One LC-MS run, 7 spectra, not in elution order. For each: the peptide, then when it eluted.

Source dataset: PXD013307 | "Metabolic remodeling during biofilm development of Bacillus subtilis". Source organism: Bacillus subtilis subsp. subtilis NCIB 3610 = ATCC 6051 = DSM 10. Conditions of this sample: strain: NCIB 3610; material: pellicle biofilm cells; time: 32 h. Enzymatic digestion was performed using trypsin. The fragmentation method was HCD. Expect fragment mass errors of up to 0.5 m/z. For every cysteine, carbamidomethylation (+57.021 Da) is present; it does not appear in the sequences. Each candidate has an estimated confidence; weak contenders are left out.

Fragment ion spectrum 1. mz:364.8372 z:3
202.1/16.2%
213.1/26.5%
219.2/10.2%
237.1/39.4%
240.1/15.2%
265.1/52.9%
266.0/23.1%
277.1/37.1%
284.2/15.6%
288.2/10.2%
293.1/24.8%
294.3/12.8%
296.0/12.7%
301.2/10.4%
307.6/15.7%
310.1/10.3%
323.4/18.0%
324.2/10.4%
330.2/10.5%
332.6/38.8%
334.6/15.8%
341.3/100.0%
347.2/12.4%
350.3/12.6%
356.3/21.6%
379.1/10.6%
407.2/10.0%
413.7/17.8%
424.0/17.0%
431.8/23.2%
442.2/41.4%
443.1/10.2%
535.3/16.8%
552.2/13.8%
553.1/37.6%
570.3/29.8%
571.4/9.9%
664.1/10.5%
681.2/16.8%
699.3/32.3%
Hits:
  ETYEQTGHK | 0.99
Labelled peaks: 284.2 -> y2, 341.3 -> y3, 350.3 -> y6^2+, 431.8 -> y7^2+, 442.2 -> y4, 443.1 -> y4 M+1, 570.3 -> y5, 571.4 -> y5 M+1, 699.3 -> y6
Eluted at 13.6 min

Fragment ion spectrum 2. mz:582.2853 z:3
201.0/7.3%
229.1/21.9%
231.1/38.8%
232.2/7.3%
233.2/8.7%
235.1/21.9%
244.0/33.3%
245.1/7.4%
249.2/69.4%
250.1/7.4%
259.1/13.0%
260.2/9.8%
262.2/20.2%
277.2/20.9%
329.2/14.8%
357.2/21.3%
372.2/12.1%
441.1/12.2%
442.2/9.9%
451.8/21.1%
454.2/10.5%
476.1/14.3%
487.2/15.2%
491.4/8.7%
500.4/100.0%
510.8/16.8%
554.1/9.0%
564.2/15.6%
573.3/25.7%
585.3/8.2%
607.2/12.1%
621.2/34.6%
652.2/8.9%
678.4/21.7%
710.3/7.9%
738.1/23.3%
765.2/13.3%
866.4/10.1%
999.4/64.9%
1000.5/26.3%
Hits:
  EFLDAGIPHLQMMKD | 0.99
Labelled peaks: 249.2 -> a2, 259.1 -> b2-H2O, 262.2 -> y2, 277.2 -> b2, 372.2 -> b3-H2O, 451.8 -> y7^2+, 487.2 -> b4-H2O, 500.4 -> y8^2+, 585.3 -> y10^2+, 621.2 -> y11^2+, 652.2 -> y5, 678.4 -> y12^2+, 765.2 -> y6, 999.4 -> y8, 1000.5 -> y8 M+1
Eluted at 49.1 min

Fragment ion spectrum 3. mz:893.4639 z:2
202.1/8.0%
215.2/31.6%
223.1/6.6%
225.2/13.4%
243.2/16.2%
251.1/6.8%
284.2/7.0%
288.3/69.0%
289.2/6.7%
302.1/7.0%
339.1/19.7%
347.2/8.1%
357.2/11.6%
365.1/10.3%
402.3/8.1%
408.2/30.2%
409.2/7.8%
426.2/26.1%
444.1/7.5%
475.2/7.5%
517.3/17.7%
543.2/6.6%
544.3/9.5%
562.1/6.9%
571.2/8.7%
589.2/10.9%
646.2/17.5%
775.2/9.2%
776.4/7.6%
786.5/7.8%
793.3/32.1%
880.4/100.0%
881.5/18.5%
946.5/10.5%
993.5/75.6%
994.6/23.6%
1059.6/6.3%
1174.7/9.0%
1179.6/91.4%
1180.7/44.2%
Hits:
  TLSYFDIMNLADRVK | 0.99
Labelled peaks: 215.2 -> b2, 284.2 -> b3-H2O, 302.1 -> b3, 402.3 -> y3, 408.2 -> y7^2+, 517.3 -> y4, 786.5 -> y13^2+, 946.5 -> y8, 1059.6 -> y9, 1174.7 -> y10
Eluted at 55.7 min

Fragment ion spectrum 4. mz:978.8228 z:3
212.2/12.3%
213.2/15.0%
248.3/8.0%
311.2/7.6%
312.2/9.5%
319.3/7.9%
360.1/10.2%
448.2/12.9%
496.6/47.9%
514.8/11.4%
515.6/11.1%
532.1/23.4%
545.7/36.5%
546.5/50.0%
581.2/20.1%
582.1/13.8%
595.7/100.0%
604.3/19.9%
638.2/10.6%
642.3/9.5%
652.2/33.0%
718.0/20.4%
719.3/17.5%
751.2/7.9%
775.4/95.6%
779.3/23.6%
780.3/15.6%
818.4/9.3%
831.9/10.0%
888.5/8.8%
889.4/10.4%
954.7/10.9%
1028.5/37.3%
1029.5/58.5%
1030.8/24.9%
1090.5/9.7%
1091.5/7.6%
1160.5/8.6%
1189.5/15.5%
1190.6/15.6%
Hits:
  IVEHYHPDVVIMDINMPNVNGVEATK | 0.99
Labelled peaks: 213.2 -> b2, 319.3 -> y3, 360.1 -> y7^2+, 448.2 -> y4, 496.6 -> b8^2+, 514.8 -> y10^2+, 545.7 -> b9^2+, 595.7 -> b10^2+, 604.3 -> y6, 642.3 -> b5, 652.2 -> b11^2+, 779.3 -> b6, 831.9 -> b14^2+, 888.5 -> b15^2+, 1028.5 -> y10, 1090.5 -> b9, 1091.5 -> b9 M+1, 1189.5 -> b10
Eluted at 47.9 min

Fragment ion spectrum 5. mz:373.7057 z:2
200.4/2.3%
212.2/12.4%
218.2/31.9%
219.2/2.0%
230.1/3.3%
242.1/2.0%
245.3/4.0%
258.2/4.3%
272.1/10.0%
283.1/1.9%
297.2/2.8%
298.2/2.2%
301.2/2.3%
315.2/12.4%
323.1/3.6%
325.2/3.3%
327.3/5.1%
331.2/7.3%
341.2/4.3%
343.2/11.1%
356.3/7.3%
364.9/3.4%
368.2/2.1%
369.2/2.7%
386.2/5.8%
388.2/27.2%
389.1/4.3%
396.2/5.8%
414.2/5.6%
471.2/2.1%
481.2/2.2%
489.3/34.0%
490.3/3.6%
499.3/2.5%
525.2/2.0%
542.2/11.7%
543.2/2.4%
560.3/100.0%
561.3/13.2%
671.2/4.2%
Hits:
  GEATGLAK | 0.99
Labelled peaks: 218.2 -> y2, 230.1 -> a3, 258.2 -> b3, 272.1 -> y6-H2O^2+ or y6-NH3^2+, 331.2 -> y3, 341.2 -> b4-H2O, 388.2 -> y4, 389.1 -> y4 M+1, 471.2 -> y5-H2O, 489.3 -> y5, 490.3 -> y5 M+1, 542.2 -> y6-H2O, 560.3 -> y6, 561.3 -> y6 M+1
Eluted at 16.9 min

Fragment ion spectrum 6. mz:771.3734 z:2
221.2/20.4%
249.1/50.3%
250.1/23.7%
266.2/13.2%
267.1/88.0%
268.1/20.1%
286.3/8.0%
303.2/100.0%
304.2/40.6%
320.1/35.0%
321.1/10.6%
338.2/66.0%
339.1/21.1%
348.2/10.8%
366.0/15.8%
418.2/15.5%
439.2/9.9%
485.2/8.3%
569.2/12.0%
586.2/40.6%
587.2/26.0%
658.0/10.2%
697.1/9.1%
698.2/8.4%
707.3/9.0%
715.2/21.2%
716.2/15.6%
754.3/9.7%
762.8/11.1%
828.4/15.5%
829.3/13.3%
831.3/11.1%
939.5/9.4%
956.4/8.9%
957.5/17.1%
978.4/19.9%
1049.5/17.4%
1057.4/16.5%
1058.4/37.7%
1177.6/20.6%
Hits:
  EHAFTQIEPADQR | 0.99
Labelled peaks: 249.1 -> b2-H2O, 267.1 -> b2, 286.3 -> y2-NH3, 303.2 -> y2, 320.1 -> b3-H2O, 338.2 -> b3, 418.2 -> y3, 485.2 -> b4, 569.2 -> y5-NH3 or b5-NH3, 586.2 -> y5 or b5, 715.2 -> y6, 828.4 -> y7, 939.5 -> b8-NH3 or y8-NH3, 956.4 -> y8 or b8, 1057.4 -> y9
Eluted at 26.1 min

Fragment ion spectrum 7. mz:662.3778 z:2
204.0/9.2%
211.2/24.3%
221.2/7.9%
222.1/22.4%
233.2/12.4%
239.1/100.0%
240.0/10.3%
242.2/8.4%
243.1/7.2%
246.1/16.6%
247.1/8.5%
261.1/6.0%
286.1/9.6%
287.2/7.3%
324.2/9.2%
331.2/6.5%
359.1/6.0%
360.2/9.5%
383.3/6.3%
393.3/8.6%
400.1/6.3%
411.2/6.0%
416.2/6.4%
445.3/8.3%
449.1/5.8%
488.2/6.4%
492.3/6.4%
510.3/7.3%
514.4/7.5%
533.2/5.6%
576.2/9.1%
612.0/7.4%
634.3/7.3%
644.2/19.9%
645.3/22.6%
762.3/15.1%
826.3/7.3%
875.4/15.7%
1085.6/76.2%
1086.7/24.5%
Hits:
  THPIISVMNALK | 0.99
Labelled peaks: 211.2 -> a2, 221.2 -> b2-H2O, 239.1 -> b2, 242.2 -> y2-H2O, 331.2 -> y3, 445.3 -> y4, 449.1 -> b4, 576.2 -> y5, 612.0 -> y11^2+, 762.3 -> y7, 875.4 -> y8, 1085.6 -> y10, 1086.7 -> y10 M+1
Eluted at 42.8 min